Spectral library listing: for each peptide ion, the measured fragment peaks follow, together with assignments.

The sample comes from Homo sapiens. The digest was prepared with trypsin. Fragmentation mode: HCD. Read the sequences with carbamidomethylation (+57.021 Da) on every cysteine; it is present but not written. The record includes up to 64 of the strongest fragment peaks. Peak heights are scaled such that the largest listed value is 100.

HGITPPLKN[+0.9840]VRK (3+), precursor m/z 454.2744
110.072 81 imm H
120.082 24
129.103 79 y1-H2O
130.087 43 y1-NH3
136.077 19
147.114 51 y1
171.114 9 int GI
173.130 57
175.120 20
183.150 19 int PL-CO
191.119 17
195.089 29 b2
200.141 7
201.125 19
211.145 15 int PL
215.140 9 int IT
239.090 14
239.644 18
244.636 21 b5-H2O++
253.641 23 b5++
295.014 90
302.170 9 b6++
305.993 28
308.173 19 b3
310.025 21
357.251 8
358.878 8
365.196 8
375.970 17
376.901 7
391.212 64 b4-H2O
396.709 14
405.695 8
409.222 100 b4
410.185 15
410.231 8
410.857 8
428.275 8 y7++
436.296 18 int PPLK
444.238 16
476.798 41 y8++
477.786 8
486.788 20
499.290 17
517.300 16 y4
518.311 7 y9-H2O++
533.283 20
593.305 7
604.317 18
612.379 9 y11++
614.780 16
645.400 37 y5
680.340 8
689.393 20
704.361 19
705.368 53
707.408 7
716.419 32 b7
758.481 23 y6
792.416 9
806.480 8
810.424 8
855.539 34 y7
952.588 8 y8
Probability: 0.90